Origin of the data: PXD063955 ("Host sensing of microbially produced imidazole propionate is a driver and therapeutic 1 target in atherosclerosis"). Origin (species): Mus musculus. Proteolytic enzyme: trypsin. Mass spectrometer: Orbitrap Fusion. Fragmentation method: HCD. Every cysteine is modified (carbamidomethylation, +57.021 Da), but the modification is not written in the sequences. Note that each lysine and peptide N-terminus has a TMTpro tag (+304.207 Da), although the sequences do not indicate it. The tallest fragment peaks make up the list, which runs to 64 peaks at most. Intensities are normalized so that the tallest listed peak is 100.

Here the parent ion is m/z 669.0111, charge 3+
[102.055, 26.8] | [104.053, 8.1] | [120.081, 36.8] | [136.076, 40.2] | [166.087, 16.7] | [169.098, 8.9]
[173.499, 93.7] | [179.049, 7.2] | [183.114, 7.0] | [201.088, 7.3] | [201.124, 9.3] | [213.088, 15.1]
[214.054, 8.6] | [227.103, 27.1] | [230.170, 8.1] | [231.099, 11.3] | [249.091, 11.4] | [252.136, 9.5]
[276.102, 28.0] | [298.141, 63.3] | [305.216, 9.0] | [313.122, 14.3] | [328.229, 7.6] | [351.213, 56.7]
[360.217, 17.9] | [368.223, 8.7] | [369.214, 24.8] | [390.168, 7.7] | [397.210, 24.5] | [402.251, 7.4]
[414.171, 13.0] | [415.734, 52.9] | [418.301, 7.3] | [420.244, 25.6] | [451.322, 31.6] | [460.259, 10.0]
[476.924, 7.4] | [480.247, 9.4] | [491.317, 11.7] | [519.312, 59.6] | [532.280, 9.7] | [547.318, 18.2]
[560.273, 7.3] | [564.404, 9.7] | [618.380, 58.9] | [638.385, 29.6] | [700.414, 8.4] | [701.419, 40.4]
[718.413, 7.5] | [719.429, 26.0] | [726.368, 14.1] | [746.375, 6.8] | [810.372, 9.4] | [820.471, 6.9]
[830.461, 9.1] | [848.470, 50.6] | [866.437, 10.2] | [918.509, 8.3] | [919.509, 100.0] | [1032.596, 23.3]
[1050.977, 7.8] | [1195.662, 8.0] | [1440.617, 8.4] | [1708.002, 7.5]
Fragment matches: y1 +F (166.087) | y2 +M(ox) (313.122) | y3 +T (414.171) | y7 (810.372) | b1 +D (420.244) | b2 +V (519.312) | b3 +V (618.380) | b4 +T (719.429) | b5 +E (848.470) | b6 +A (919.509) | b7 +I (1032.596) | b8 +Y (1195.662) | y7-CH4SO (746.375) | b4-H2O (701.419) | b5-H2O (830.461) | a2 (491.317) | a5 (820.471) | VT-H2O internal (183.114) | EA internal (201.088) | VT internal (201.124) | TE-H2O internal (213.088) | PE internal (227.103) | TE internal (231.099) | TM(ox) internal (249.091) | PEA internal (298.141) | YPE internal (390.168) | PEAV internal (397.210) | imm. E (102.055) | imm. M (104.053) | imm. F (120.081) | imm. Y (136.076) | tag ion (305.216)
Hits: {"DVVTEAIYPEAVTM(ox)F": "high"}
PTMs: oxidation on M14; Molecular formula: C85[13C]7H142N16[15N]2O29S; Calculated monoisotopic mass: 2004.0086 Da; Error: +1.4 ppm; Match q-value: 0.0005; Species: Mus musculus; Neutral mass: 2004.011 Da; Order not shown by the fragments: P9-V12